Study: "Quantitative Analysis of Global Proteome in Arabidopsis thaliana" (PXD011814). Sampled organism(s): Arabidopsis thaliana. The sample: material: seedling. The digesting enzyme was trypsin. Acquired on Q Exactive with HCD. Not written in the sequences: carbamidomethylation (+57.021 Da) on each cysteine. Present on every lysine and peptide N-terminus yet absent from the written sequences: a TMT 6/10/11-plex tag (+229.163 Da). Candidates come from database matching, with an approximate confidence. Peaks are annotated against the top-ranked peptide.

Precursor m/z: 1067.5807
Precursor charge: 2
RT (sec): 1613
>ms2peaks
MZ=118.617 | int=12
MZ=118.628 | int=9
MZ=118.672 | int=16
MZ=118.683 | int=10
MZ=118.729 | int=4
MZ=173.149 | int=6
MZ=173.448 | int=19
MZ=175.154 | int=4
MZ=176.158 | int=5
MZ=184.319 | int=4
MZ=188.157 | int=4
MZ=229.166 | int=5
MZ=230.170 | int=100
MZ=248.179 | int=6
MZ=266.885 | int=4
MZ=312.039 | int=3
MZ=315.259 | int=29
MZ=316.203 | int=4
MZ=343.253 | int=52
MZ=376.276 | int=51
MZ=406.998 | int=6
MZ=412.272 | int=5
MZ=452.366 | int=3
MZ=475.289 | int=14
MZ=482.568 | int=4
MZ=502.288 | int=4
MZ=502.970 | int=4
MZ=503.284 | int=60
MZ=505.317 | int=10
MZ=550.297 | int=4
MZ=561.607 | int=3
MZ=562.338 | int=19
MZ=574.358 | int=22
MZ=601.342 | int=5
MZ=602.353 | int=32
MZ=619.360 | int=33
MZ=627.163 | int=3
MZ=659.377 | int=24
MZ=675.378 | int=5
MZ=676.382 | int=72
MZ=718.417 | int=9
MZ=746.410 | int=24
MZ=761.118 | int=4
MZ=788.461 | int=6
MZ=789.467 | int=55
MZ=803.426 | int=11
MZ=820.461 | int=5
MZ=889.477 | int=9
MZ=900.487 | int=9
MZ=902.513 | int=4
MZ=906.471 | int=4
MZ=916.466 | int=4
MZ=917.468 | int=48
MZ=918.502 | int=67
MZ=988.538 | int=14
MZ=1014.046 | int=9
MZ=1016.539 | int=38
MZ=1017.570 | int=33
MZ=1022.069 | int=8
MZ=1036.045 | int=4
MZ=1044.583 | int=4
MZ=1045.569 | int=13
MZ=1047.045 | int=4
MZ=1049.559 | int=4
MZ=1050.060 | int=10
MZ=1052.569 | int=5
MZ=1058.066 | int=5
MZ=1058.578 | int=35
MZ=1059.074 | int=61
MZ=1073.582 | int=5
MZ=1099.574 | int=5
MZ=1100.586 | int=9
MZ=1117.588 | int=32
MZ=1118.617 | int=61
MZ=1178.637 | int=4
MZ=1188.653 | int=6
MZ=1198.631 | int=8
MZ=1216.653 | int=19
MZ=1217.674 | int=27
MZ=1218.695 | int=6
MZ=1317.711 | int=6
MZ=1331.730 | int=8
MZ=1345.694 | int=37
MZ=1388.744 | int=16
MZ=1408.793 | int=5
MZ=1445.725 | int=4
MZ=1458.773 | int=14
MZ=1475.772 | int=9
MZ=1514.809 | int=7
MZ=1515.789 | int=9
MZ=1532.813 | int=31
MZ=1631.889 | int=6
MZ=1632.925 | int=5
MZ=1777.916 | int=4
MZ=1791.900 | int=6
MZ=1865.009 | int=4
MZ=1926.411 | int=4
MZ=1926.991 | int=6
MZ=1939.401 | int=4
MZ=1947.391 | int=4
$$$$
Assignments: y1 +K (376.276) | y2 +E (505.317) | y3 +G (562.338) | y4 +G (619.360) | y5 +G (676.382) | y6 +L (789.467) | y7 +E (918.502) | y8 +V (1017.570) | y9 +T (1118.617) | y10 +V (1217.674) | y11 +N (1331.730) | y12 +G (1388.744) | y13 +S (1475.772) | y14 +G (1532.813) | y15 +V (1631.889) | y16 +C (1791.900) | b1 +L (343.253) | b2 +C (503.284) | b3 +V (602.353) | b4 +G (659.377) | b5 +S (746.410) | b6 +G (803.426) | b7 +N (917.468) | b8 +V (1016.539) | b9 +T (1117.588) | b10 +V (1216.653) | b11 +E (1345.694) | b12 +L (1458.773) | b13 +G (1515.789) | y4-H2O (601.342) | y7-H2O (900.487) | y14-H2O (1514.809) | b9-H2O (1099.574) | b10-H2O (1198.631) | a1 (315.259) | a2 (475.289) | a3 (574.358) | a7 (889.477) | a8 (988.538) | a10 (1188.653) | prec-H2O^2 (1058.578) | prec-NH3^2 (1059.074) | whole tag (230.170)
Call: LCVGSGNVTVELGGGEK
Probability correct: 99%
Calculated mass: 2133.1505 Da | Bonds covered: 16 of 16 | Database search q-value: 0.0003 | Residues whose order the peaks leave open: none